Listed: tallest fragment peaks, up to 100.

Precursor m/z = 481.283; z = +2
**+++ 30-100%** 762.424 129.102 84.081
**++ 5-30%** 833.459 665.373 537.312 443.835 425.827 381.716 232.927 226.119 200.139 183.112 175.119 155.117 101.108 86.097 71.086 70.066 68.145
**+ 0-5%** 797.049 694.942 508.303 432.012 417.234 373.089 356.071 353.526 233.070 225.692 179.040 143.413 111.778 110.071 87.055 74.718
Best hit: KAPQFSKR (almost certain, 99%)
Elemental formula: C43H72N14O11
Calculated monoisotopic mass: 960.5505 Da
Intensity explained: 50%
Bonds covered: 5 of 7
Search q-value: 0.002
Measured neutral mass: 960.551 Da
Residues whose order the peaks leave open: F5-K7
Labelled peaks:
70.066  imm(P)
84.081  imm(K-NH3)
101.108  a1
175.119  y1
183.112  b2-NH3
200.139  b2
381.716  y6++
417.234  y7++
537.312  y4
665.373  y5
762.424  y6
833.459  y7

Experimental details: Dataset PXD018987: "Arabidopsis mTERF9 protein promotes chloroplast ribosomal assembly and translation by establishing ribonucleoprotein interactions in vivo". The sample originates from Arabidopsis thaliana. Peptides were generated by digestion with trypsin. The spectra were recorded on Q Exactive.